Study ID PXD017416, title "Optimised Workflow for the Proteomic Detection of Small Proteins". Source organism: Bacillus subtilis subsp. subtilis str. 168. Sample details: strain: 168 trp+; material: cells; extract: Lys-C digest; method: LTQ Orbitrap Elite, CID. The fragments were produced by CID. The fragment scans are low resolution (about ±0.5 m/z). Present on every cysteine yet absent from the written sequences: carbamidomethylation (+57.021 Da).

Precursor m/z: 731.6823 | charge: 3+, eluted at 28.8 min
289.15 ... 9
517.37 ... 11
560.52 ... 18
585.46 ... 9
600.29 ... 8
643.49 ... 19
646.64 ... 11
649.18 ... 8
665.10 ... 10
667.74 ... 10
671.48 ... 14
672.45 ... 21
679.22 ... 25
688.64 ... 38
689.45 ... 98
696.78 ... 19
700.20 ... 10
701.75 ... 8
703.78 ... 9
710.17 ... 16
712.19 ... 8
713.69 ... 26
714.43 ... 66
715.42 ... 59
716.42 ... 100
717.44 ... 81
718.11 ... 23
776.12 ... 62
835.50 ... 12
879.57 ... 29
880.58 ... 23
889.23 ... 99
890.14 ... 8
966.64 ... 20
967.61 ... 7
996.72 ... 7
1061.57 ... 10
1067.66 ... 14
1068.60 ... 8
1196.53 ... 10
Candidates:
1. [Carbamyl]-SASKPEPKEETSYPASAAGDK: long shot, 35%
Observed mass: 2192.025 Da
Peak identities: 289.15 -> b3, 643.49 -> b6, 649.18 -> b12-H2O^2+, 665.10 -> y19^3+, 688.64 -> y20^3+, 716.42 -> y8, 776.12 -> y15^2+, 879.57 -> y9, 889.23 -> y17^2+, 966.64 -> y10 or b19^2+, 996.72 -> y19^2+, 1067.66 -> y11, 1068.60 -> y11 isotope, 1196.53 -> y12